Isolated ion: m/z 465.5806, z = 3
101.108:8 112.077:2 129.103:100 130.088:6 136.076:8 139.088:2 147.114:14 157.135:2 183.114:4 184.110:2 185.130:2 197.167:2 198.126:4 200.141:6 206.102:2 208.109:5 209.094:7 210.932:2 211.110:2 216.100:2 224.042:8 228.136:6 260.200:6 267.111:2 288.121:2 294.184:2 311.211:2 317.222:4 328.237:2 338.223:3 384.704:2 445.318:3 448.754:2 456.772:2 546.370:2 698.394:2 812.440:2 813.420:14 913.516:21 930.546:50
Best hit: LNTNENYTGLKK - probable, 90%
Mods: none
Error: -0.1 ppm
Bond coverage: 4 of 11
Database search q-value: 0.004
Protein: Lipoyl synthase (lipA, O32129)
Position in protein: 18-29
Species: Bacillus subtilis
Measured neutral mass: 1393.720 Da
Stretches of unproven order: L1-N2, T3-Y7, G9-K11
Peaks accounted for:
129.103  y1-H2O
147.114  y1
136.076  imm Y
101.108  imm K
200.141  a2
130.088  y1-NH3
228.136  b2
445.318  y4
546.370  y5
211.110  b2-NH3

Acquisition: Species of origin: Bacillus subtilis subsp. subtilis str. 168. Proteins were proteolysed with trypsin. Spectrometer: Q Exactive.